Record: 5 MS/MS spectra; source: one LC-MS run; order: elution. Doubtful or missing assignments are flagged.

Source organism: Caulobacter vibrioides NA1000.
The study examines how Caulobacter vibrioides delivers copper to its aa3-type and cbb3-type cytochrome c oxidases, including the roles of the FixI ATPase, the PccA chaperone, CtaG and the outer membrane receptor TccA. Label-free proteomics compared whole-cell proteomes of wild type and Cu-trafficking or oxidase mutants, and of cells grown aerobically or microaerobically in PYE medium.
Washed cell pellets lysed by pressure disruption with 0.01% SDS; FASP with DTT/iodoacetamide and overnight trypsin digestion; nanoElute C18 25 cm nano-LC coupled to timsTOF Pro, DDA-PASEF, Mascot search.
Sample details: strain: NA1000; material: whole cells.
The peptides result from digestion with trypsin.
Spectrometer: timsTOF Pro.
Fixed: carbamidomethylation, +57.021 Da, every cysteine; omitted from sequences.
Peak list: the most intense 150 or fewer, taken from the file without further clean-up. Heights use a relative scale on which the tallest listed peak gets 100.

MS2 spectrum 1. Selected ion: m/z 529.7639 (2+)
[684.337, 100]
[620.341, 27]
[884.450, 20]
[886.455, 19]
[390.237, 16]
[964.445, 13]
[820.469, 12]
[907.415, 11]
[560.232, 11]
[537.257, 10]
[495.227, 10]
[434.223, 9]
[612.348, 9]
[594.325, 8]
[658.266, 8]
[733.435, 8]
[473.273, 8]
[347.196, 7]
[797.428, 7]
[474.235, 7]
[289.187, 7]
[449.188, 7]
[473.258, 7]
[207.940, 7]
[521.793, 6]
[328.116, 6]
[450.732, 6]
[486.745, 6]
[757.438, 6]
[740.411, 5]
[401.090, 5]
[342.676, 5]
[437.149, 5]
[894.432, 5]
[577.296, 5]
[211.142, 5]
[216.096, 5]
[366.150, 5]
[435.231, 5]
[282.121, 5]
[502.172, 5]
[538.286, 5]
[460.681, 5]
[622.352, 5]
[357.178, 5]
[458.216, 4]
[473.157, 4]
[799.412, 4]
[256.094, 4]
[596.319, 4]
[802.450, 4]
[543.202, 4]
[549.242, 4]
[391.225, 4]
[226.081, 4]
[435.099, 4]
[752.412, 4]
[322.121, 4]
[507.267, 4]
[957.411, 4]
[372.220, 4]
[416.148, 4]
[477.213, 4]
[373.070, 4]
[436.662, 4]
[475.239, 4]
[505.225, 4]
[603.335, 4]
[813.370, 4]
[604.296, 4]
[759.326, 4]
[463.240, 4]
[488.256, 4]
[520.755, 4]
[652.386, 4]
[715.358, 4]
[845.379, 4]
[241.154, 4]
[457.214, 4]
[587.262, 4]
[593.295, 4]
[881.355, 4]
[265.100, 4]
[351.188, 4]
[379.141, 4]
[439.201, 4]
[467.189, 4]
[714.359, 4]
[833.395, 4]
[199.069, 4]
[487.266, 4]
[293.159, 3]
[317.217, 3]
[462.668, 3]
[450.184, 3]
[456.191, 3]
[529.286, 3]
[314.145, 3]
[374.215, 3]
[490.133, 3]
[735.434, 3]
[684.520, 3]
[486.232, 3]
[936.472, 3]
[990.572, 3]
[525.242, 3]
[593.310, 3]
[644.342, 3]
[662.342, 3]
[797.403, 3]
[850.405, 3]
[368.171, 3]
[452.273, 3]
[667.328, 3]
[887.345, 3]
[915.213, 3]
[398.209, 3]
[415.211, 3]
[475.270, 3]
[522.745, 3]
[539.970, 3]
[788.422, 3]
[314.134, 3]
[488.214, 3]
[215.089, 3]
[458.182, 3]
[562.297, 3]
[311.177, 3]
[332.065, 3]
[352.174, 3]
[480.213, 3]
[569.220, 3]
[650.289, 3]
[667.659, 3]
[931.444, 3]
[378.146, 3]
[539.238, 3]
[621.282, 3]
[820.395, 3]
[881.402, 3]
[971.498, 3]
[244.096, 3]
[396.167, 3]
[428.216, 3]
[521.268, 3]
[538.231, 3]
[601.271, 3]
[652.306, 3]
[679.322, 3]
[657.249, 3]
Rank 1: SSSIFM[Oxidation]TAAK
Match confidence: secure, 99%
PTMs: oxidation on M6
Precursor mass error: +1.7 ppm
Neutral mass: 1057.513 Da
Stretches of unproven order: F5-M6, A8-K10
Marked peaks:
mz,ion
244.096,b3-H2O
289.187,y3
342.676,y6++
357.178,b4-H2O
372.220,y4-H2O
390.237,y4
434.223,y8-NH3++
473.273,y5-CH4SO
495.227,internal SIFM[Oxidation]
520.755,prec-H2O++
620.341,y6-CH4SO
667.328,y6-NH3
684.337,y6
797.428,y7
884.450,y8
971.498,y9

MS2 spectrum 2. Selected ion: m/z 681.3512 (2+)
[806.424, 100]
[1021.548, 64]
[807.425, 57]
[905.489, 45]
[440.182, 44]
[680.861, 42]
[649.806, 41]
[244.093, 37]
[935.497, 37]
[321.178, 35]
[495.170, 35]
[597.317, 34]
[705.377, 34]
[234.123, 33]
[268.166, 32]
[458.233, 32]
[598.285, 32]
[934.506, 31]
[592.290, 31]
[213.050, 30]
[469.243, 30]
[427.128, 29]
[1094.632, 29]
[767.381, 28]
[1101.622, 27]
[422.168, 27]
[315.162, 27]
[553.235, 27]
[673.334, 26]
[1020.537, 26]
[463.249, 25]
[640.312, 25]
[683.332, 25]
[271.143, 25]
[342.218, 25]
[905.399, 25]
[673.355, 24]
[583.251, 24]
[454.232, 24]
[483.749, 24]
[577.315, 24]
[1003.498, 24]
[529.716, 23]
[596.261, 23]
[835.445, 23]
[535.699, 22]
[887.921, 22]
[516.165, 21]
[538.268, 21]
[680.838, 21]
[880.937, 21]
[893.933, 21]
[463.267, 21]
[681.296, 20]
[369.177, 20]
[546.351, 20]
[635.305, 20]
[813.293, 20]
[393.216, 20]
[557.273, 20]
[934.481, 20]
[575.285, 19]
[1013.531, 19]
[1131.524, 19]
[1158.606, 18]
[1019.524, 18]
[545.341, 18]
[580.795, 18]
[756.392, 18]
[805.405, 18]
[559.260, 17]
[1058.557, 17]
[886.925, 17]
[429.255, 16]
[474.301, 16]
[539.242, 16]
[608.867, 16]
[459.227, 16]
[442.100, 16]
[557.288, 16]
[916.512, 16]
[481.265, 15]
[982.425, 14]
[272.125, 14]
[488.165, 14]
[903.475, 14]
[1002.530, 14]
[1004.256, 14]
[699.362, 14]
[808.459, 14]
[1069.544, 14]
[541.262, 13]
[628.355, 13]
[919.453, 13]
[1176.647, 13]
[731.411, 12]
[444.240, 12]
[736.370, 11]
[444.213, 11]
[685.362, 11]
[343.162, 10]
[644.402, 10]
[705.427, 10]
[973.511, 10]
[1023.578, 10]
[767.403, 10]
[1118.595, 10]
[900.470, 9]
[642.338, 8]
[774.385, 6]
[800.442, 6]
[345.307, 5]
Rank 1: DAGVNVTLEAASSK
Match confidence: secure, 99%
PTMs: none
Precursor mass error: +3.2 ppm
Neutral mass: 1360.688 Da
Stretches of unproven order: D1-G3, S12-K14
Marked peaks:
mz,ion
244.093,b3
321.178,y3
343.162,b4
440.182,b5-NH3
444.240,y9-H2O++
463.249,y5
538.268,b6-H2O
539.242,b6-NH3
592.290,y6
705.377,y7
806.424,y8
807.425,y8 iso1
905.489,y9
1019.524,y10
1118.595,y11
1158.606,y12-NH3

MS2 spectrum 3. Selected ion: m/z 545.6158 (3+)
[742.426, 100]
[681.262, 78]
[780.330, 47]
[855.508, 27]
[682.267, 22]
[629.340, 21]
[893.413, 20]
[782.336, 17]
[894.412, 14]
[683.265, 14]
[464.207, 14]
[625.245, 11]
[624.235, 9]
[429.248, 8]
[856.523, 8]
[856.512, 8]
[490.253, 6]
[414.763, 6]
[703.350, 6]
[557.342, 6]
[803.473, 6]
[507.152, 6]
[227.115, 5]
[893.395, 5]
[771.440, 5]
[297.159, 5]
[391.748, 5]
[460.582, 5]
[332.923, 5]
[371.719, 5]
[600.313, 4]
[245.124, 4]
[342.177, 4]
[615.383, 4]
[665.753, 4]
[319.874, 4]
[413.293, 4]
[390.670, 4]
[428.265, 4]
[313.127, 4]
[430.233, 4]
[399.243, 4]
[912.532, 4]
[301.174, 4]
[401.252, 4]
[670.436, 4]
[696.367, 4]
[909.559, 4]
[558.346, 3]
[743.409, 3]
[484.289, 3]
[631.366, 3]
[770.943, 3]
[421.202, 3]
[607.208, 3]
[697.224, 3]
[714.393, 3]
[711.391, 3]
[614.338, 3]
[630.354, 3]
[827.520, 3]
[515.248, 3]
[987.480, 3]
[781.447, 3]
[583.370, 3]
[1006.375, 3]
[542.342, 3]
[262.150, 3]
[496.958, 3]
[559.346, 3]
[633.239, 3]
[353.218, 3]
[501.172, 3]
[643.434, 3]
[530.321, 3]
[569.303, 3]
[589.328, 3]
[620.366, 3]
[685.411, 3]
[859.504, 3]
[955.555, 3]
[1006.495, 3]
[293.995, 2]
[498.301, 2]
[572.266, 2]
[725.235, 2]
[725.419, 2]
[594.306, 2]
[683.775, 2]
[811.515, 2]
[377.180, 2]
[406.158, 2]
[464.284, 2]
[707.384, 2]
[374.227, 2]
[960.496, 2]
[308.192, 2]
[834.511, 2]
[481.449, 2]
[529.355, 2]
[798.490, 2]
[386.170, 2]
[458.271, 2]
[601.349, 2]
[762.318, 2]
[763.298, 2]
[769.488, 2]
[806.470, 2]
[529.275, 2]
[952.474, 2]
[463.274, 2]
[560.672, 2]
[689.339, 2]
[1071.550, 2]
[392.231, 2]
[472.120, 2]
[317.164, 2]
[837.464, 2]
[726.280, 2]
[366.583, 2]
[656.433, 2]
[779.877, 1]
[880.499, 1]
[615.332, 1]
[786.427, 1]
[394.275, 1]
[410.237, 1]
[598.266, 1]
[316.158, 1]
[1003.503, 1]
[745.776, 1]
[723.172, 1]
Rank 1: GQKPFAIIVGCSDSR
Match confidence: secure, 99%
PTMs: only the fixed ones
Precursor mass error: +0.6 ppm
Neutral mass: 1633.826 Da
Stretches of unproven order: G1-A6, S14-R15
Marked peaks:
mz,ion
245.124,y2-NH3
262.150,y2
297.159,b3-NH3
371.719,b7++
377.180,y3
390.670,y7++
428.265,b8++
429.248,internal PFAI
464.207,y4
601.349,a6
607.208,y5-NH3
624.235,y5
629.340,b6
681.262,y6
682.267,y6 iso1
683.265,y6 iso2
742.426,b7
762.318,y7-H2O
763.298,y7-NH3
780.330,y7
855.508,b8
856.512,b8 iso1
893.413,y8
894.412,y8 iso1
1006.495,y9

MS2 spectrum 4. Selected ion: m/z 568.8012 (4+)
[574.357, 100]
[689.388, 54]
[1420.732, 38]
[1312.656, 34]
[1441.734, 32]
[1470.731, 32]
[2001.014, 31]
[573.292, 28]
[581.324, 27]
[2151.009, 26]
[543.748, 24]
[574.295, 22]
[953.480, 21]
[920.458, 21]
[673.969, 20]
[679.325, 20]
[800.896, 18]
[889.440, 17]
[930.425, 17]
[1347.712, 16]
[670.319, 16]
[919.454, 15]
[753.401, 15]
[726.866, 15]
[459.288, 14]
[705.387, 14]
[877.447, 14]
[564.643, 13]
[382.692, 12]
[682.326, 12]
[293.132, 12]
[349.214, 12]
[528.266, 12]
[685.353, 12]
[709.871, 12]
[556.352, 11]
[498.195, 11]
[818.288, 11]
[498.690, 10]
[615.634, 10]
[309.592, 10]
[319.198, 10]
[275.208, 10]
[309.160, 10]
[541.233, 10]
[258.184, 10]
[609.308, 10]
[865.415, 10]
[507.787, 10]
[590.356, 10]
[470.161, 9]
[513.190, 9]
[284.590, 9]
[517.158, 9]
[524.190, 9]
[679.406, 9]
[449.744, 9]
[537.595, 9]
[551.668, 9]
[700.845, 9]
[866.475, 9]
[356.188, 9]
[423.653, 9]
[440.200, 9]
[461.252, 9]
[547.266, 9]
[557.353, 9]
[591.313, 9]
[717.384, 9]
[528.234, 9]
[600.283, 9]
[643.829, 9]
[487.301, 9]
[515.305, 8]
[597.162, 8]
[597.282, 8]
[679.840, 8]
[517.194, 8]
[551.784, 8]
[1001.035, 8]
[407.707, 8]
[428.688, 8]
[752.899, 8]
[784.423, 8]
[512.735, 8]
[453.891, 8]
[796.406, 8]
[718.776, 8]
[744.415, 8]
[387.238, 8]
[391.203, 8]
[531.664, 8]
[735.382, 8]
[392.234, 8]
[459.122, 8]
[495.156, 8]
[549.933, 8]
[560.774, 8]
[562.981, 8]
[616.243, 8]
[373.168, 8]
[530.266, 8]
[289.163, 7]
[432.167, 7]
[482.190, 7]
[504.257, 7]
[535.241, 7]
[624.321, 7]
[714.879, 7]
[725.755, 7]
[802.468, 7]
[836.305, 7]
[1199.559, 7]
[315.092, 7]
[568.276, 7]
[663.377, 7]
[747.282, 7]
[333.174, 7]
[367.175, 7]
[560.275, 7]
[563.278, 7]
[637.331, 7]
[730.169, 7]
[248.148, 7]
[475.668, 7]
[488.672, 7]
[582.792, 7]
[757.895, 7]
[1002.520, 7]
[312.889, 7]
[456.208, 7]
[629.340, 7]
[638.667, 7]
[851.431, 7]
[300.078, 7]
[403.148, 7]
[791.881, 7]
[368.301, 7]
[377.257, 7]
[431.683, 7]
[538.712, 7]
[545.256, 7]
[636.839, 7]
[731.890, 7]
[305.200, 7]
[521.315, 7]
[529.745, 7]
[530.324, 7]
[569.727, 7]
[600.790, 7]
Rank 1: ASLSADHKPTFSDLLDPTTKK
Match confidence: probable, 90%
PTMs: none
Precursor mass error: +0.4 ppm
Neutral mass: 2271.176 Da
Stretches of unproven order: A1-S2, A5-D6, P9-D13, P17-T19
Marked peaks:
mz,ion
258.184,y2-NH3
275.208,y2
459.288,y4-H2O
545.256,b6
556.352,y5-H2O
574.357,y5
624.321,y11-NH3++
638.667,y17+++
670.319,b13-H2O++
679.325,b13++
682.326,b7
689.388,y6
705.387,y19+++
726.866,b14-H2O++
731.890,y13++
802.468,y7
889.440,b9-H2O
1001.035,y18++
1347.712,y12-H2O
1470.731,b14
2001.014,y18

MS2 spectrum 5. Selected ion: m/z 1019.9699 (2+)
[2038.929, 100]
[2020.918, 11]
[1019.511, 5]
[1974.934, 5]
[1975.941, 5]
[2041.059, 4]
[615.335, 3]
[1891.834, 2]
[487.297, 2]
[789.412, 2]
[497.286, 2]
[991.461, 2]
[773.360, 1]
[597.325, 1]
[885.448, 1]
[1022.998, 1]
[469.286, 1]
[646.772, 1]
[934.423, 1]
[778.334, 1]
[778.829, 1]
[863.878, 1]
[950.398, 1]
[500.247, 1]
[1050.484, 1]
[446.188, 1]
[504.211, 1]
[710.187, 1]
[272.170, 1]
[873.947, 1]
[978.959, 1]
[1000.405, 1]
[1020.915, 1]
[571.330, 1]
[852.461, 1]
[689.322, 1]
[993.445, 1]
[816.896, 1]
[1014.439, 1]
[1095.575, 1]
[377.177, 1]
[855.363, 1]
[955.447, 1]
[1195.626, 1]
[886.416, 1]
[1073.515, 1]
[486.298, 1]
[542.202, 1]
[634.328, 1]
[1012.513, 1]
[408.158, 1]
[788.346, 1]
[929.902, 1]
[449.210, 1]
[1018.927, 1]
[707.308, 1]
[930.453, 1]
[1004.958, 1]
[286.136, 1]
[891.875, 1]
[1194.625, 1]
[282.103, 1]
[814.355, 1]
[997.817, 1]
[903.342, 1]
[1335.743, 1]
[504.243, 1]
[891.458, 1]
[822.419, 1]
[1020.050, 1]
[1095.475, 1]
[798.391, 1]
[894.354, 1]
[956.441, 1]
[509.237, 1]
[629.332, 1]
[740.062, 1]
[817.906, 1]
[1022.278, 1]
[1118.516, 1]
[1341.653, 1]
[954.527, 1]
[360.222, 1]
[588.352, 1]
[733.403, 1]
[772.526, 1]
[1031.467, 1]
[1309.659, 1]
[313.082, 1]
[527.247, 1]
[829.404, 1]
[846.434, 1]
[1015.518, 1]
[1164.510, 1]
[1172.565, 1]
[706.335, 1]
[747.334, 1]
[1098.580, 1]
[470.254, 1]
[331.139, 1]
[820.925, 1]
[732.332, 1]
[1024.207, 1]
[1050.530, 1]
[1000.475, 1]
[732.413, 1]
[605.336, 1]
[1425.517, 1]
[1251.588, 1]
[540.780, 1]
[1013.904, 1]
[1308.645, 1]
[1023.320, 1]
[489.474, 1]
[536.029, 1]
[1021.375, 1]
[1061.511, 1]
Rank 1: EMFLNHLYGGM[Oxidation]DEPELK
Match confidence: uncertain, 50%
Alternative assignments: EM[Oxidation]FLNHLYGGMDEPELK - outside chance, 5%
Neutral mass: 2037.925 Da
Marked peaks (first sequence):
mz,ion
408.158,b3
486.298,y4
597.325,y5-H2O
615.335,y5
646.772,b11-NH3++
934.423,y8
955.447,y16++
1031.467,b8-NH3
1891.834,y16-H2O
2038.929,prec